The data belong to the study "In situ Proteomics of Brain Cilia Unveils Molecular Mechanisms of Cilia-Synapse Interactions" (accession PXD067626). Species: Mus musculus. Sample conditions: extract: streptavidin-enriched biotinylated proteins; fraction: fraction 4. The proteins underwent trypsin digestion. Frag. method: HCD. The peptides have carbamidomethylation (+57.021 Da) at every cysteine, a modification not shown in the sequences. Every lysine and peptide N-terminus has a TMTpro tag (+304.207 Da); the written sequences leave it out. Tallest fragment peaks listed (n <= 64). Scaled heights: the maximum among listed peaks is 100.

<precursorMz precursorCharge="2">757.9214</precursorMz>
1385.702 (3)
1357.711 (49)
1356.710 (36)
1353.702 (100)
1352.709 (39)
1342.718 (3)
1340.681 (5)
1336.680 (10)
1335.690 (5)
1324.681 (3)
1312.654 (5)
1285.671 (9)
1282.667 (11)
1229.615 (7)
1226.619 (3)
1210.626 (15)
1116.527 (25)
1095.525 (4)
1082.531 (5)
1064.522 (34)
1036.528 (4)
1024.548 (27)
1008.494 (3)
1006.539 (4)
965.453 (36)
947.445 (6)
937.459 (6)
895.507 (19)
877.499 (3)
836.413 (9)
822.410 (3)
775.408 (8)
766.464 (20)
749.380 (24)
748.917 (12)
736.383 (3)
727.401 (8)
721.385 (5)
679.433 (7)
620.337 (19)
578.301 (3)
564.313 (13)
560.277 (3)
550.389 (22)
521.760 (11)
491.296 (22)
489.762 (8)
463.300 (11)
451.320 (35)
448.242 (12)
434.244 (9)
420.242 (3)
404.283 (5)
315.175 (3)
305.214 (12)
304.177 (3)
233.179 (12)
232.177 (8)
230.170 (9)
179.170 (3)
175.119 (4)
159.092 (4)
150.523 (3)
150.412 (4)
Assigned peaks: 451.320: y1, 550.389: y2, 679.433: y3, 766.464: y4, 895.507: y5, 1024.548: y6, 491.296: b1, 620.337: b2, 749.380: b3, 836.413: b4, 965.453: b5, 1064.522: b6, 877.499: y5-H2O, 1006.539: y6-H2O, 947.445: b5-H2O, 463.300: a1, 721.385: a3, 937.459: a5, 1036.528: a6, 748.917: precursor-H2O(2+), 159.092: imm(W), 305.214: whole tag
Best hit: WEESEVK
Conf.: very high, 99%
Mods: only the fixed ones
Chemical formula: C56[13C]14H109N11[15N]4O21
Backbone bonds with an ion: 6 of 6
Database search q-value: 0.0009
Taxon: Mus musculus